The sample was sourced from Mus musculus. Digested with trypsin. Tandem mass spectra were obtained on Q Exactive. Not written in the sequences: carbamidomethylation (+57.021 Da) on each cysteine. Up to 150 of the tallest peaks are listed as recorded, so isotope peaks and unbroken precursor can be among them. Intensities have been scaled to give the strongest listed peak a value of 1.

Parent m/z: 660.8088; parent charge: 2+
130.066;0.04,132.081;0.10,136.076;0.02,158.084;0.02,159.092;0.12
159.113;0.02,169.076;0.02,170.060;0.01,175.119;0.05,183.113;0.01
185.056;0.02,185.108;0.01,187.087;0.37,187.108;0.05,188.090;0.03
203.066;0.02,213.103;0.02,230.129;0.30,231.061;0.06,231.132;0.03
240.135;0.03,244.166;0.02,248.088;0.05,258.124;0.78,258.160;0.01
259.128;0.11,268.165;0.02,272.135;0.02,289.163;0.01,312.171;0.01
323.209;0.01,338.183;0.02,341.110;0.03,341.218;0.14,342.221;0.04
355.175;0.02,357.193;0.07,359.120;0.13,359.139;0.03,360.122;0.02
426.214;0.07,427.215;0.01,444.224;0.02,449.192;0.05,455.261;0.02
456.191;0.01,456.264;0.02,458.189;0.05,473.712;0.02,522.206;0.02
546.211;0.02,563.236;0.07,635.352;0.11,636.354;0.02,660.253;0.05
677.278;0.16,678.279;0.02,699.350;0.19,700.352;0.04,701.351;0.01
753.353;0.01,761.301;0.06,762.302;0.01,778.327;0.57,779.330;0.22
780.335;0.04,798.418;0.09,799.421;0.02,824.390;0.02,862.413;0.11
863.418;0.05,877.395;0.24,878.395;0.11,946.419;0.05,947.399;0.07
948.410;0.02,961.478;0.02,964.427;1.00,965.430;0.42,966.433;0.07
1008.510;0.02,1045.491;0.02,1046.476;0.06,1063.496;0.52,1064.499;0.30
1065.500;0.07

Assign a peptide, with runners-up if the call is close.
AWVSVTNNCNR
Probability correct: 0.99

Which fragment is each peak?
imm(W) (159.092), int VS-CO (159.113), y1 (175.119), int VS (187.108), a2 (230.129), a2 isotope (231.132), b2 (258.124), b2 isotope (259.128), y2-NH3 (272.135), y2 (289.163), b3 (357.193), b4-H2O (426.214), b4-H2O isotope (427.215), b4 (444.224), y3 (449.192), y8-H2O++ (473.712), y4-NH3 (546.211), y4 (563.236), y5 (677.278), y5 isotope (678.279), y6-NH3 (761.301), y6-NH3 isotope (762.302), y6 (778.327), y6 isotope (779.330), y6 2nd isotope (780.335), y7 (877.395), y7 isotope (878.395), y8-H2O (946.419), y8-NH3 (947.399), y8-NH3 isotope (948.410), y8 (964.427), y8 isotope (965.430), y8 2nd isotope (966.433), y9-H2O (1045.491), y9-NH3 (1046.476), y9 (1063.496), y9 isotope (1064.499), y9 2nd isotope (1065.500)
Likely co-fragmented peptide: DDQVYPM[Oxidation]NPPK [z=2] - b2 (231.061), y2 (244.166), y3 (341.218), b3 (359.120), y4 (455.261), b4 (458.189), y6 (699.350), y7 (862.413), y8 (961.478)